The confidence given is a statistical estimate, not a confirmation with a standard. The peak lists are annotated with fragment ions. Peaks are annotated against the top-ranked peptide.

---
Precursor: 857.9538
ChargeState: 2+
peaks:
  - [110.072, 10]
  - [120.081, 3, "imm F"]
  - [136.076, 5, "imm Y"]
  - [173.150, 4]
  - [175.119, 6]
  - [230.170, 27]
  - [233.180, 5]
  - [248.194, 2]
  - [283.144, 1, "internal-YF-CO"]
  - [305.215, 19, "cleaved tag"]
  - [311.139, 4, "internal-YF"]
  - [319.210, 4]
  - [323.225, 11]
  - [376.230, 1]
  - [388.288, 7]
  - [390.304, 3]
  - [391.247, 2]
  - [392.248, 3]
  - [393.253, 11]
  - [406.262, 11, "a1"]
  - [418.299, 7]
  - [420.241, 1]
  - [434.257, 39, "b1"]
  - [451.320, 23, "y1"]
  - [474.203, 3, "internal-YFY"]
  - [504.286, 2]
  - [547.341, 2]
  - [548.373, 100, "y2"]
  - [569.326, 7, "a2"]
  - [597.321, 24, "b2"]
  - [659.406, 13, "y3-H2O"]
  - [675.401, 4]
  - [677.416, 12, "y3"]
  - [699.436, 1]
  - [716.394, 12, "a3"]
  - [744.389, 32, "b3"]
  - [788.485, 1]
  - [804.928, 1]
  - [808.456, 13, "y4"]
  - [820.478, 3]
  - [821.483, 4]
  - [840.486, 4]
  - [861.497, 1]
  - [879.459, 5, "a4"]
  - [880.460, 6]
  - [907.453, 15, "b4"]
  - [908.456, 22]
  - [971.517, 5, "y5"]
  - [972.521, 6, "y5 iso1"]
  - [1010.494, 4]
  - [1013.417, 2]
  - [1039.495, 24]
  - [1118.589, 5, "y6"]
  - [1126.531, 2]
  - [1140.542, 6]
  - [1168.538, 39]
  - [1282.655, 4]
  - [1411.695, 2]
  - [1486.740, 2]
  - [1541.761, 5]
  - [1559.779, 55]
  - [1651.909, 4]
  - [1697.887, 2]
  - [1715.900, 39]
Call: [TMTpro]-EYFYMEPK[TMTpro] 99%
Modifications: a TMTpro tag on the N-terminus and a TMTpro tag on K8 | Chemical formula: C69[13C]14H121N11[15N]4O21S | Precursor mass error: -0.2 ppm | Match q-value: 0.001 | Residues whose order the peaks leave open: none

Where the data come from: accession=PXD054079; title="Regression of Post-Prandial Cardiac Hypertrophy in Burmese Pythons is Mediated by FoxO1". Source organism: Python bivittatus. Experimental condition: material: heart ventricle tissue; mixed: pooled feeding timepoints (TMT multiplex). Proteins were cut into peptides with trypsin. Note that the instrument was Q Exactive HF-X. Multiply charged fragments may be listed at their singly charged m/z, since the data were charge-deconvoluted.